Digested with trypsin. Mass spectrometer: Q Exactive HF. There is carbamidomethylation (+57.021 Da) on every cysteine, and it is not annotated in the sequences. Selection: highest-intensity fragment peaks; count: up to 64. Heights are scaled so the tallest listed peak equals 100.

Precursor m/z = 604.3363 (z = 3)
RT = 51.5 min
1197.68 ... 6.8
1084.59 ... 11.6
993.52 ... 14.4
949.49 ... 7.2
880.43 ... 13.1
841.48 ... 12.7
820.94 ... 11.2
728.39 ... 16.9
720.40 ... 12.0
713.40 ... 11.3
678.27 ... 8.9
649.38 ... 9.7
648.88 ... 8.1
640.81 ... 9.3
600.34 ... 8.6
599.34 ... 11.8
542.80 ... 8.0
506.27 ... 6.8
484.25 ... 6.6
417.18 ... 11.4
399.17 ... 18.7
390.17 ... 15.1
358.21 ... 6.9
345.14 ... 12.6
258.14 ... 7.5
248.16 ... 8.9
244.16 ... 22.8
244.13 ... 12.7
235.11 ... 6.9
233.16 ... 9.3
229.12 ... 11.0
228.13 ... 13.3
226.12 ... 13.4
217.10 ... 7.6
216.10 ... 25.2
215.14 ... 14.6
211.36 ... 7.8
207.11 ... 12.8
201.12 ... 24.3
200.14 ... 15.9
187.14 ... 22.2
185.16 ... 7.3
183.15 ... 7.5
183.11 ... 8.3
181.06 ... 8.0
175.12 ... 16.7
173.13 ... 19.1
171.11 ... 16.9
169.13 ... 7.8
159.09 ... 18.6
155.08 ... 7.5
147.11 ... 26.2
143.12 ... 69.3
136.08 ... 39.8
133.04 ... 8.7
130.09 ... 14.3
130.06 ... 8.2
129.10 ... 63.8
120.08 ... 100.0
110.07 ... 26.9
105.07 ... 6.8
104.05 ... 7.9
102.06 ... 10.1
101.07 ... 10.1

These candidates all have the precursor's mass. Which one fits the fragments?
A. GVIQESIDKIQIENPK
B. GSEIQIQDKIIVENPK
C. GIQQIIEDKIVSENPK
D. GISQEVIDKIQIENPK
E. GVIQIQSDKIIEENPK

The answer is GISQEVIDKIQIENPK, option D.

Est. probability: 0.99
Annotation: 101.07 -> imm. Q | 102.06 -> imm. E | 129.10 -> y1-H2O | 130.09 -> y1-NH3 | 143.12 -> a2 | 147.11 -> y1 | 171.11 -> b2 | 244.13 -> y4^2 | 244.16 -> y2 | 258.14 -> b3 | 345.14 -> internal-SQE | 358.21 -> y3 | 542.80 -> y9^2 | 599.34 -> y10^2 | 600.34 -> y5 | 648.88 -> y11^2 | 649.38 -> y11^2 isotope | 713.40 -> y12^2 | 728.39 -> y6 | 820.94 -> y14^2 | 841.48 -> y7 | 1084.59 -> y9 | 1197.68 -> y10